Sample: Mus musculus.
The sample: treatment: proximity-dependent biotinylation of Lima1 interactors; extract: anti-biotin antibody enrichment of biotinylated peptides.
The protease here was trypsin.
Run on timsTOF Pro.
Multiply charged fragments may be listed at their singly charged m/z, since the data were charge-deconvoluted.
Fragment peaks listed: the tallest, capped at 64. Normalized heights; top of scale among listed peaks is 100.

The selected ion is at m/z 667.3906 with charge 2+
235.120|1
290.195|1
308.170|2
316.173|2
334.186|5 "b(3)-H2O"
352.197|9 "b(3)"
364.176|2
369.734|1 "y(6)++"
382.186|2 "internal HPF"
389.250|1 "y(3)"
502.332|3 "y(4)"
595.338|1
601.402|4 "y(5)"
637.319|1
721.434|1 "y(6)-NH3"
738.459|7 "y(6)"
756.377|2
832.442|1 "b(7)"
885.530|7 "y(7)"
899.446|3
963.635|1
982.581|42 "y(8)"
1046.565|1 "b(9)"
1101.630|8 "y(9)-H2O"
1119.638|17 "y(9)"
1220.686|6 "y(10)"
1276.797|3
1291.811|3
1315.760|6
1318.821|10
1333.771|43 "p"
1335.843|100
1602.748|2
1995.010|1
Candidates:
* ITHPFHVITLR, probability 99%
PTMs: none; Formula: C63H100N18O14; Error: +0.0 ppm; Matched intensity: 53%; Bond coverage: 9 of 10; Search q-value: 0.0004; Source protein: Mitochondrial carrier homolog 2 (Mtch2, Q791V5); Protein positions: 137-147; Taxon: Mus musculus; Specificity: one end was not made by the enzyme; Order taken from the database: L10-R11